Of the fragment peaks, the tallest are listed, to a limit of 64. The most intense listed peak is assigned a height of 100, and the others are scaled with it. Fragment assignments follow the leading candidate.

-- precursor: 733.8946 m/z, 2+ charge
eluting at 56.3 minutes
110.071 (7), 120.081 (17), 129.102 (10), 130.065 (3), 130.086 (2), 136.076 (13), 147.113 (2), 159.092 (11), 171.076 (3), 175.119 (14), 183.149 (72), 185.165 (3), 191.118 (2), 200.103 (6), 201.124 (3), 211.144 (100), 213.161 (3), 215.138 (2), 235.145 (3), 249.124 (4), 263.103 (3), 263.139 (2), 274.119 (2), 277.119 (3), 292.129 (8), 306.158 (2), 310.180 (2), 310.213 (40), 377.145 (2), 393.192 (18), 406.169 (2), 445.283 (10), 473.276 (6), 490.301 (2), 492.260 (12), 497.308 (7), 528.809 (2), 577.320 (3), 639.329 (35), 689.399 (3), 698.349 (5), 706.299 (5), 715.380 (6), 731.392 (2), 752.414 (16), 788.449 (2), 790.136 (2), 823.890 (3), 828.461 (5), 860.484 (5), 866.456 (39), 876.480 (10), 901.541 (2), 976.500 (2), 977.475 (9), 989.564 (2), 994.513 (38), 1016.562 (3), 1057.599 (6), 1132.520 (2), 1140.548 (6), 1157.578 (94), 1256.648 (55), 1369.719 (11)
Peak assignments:
175.119	y1 +R
306.158	y2 +M
393.192	y3 +S
492.260	y4 +V
639.329	y5 +F
752.414	y6 +I
866.456	y7 +N
994.513	y8 +Q
1157.578	y9 +Y
1256.648	y10 +V
1369.719	y11 +L
211.144	b2 +PL
310.213	b3 +V
473.276	b4 +Y
715.380	b6 +QN
828.461	b7 +I
976.500	y8-H2O
1140.548	y9-NH3
698.349	b6-NH3
183.149	a2
445.283	a4
185.165	internal-LV-CO
213.161	internal-LV
235.145	internal-VY-CO
263.139	internal-VY
292.129	internal-YQ
120.081	imm. F
136.076	imm. Y
Top candidate: PLVYQNIFVSMR (almost certain, 99%)
PTMs: none; Elemental formula: C68H107N17O17S; Calculated monoisotopic mass: 1465.7752 Da; Precursor error: -0.3 ppm; Intensity explained: 82%; Bonds covered: 11 of 11; Source protein: Guanine nucleotide-binding protein subunit alpha-15 (GNA15, P30679); Residues: 80-91; Organism: Homo sapiens; Precursor neutral mass: 1465.775 Da; Stretches of unproven order: none

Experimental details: Sample origin: Homo sapiens. Digestion was done with trypsin. Acquired with HCD fragmentation.